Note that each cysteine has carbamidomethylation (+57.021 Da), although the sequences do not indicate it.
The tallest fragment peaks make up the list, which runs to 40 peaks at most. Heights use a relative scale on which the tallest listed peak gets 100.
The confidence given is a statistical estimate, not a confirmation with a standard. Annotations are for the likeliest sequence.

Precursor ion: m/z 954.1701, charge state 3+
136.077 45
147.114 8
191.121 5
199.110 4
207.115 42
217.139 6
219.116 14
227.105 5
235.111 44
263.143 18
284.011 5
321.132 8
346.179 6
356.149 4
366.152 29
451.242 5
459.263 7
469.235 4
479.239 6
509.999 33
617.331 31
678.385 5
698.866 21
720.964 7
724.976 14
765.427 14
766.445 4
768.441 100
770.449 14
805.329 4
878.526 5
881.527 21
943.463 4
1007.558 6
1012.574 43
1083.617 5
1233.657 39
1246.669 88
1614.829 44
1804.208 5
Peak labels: 136.077 = immonium Y | 147.114 = y1 | 356.149 = internal-PEE | 469.235 = internal-PEEI | 479.239 = internal-AFYP | 617.331 = y11²⁺ | 698.866 = y12²⁺ | 765.427 = y7 | 1007.558 = y9 | 1233.657 = y11 | 1614.829 = y14
Peptide call: KVLVSYKGENKAFYPEEISSMVLTK, probability 0.90
PTMs: none; Mass error: -7.2 ppm; Source protein: Heat shock 70 kDa protein 1-like (HSPA1L, P34931); Residues: 104-128; Organism: Homo sapiens; Observed mass: 2859.488 Da

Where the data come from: The analysed material came from Homo sapiens. The technique used to fragment the peptides was HCD.